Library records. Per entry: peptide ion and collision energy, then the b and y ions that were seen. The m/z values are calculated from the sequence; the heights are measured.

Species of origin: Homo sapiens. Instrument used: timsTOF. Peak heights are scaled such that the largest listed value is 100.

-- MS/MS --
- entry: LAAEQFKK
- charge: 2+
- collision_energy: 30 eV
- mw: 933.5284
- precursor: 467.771
Peak m/z,Relative intensity,Ion
750.41,100.0,y6
821.45,88.5,y7
275.21,77.0,y2
422.28,65.5,y3
550.33,41.7,y4
679.38,31.7,y5
513.27,28.1,b5

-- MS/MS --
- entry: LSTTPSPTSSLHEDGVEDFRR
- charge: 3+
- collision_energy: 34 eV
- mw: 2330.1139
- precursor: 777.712
Peak m/z,Relative intensity,Ion
964.96,100.0,y17 2+
872.92,59.6,y15 2+
993.47,33.8,y8
403.22,32.7,b4
773.87,25.7,y13 2+
1122.52,23.5,y9
878.45,23.2,y7
1015.48,22.8,y18 2+
587.30,22.1,b6
916.43,19.5,y16 2+
1066.01,19.5,y19 2+
478.29,18.8,y3
1109.52,17.3,y20 2+
302.17,16.5,b3

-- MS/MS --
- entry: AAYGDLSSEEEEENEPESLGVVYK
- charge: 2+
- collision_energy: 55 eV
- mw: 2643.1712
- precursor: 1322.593
Peak m/z,Relative intensity,Ion
765.45,100.0,y7
409.24,61.4,y3
310.18,43.9,y2
565.33,43.9,y5
508.31,42.8,y4
894.49,37.0,y8
991.55,33.3,y9
1120.59,32.3,y10
678.31,27.0,b7
894.38,26.5,b9
1023.43,24.9,b10
1234.63,24.9,y11
591.28,22.8,b6
678.42,20.6,y6
1410.55,16.4,b13
1152.47,5.3,b11